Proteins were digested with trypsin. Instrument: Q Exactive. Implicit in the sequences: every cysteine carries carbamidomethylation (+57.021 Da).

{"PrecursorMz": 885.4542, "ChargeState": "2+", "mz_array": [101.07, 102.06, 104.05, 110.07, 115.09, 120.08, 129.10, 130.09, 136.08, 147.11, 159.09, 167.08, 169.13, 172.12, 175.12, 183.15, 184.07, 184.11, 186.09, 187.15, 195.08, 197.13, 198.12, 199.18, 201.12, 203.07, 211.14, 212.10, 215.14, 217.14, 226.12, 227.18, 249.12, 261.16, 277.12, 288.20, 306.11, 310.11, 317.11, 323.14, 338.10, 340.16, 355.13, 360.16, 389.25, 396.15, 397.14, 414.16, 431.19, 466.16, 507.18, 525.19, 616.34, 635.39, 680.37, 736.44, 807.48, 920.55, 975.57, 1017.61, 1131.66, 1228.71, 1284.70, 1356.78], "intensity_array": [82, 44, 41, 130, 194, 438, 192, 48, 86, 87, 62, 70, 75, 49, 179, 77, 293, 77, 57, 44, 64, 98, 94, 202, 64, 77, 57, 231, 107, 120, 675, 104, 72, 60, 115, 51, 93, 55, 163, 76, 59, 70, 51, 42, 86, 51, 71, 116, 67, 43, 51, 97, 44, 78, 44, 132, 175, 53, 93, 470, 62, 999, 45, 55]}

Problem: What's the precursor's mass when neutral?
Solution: 1768.894 Da, i.e. (m/z − 1.00728) × 2.

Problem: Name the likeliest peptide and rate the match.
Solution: SDNPQPNPLATFVTLR
Confidence: 90%
Could also be: none found

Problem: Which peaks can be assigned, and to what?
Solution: 101.07 -> imm. Q, 120.08 -> imm. F, 175.12 -> y_1, 183.15 -> int. PL-CO, 184.11 -> int. NP-CO, 187.15 -> int. TL-CO, 197.13 -> int. TL-H2O, 198.12 -> int. PQ-CO, 201.12 -> int. VT, 203.07 -> b_2, 211.14 -> int. PL, 212.10 -> int. NP, 215.14 -> int. TL, 226.12 -> int. PQ, 249.12 -> int. TF, 288.20 -> y_2, 317.11 -> b_3, 340.16 -> int. NPQ, 389.25 -> y_3, 396.15 -> b_4-H2O, 397.14 -> b_4-NH3, 414.16 -> b_4, 525.19 -> b_5-NH3, 635.39 -> y_5, 736.44 -> y_6, 807.48 -> y_7, 1017.61 -> y_9, 1131.66 -> y_10, 1228.71 -> y_11, 1356.78 -> y_12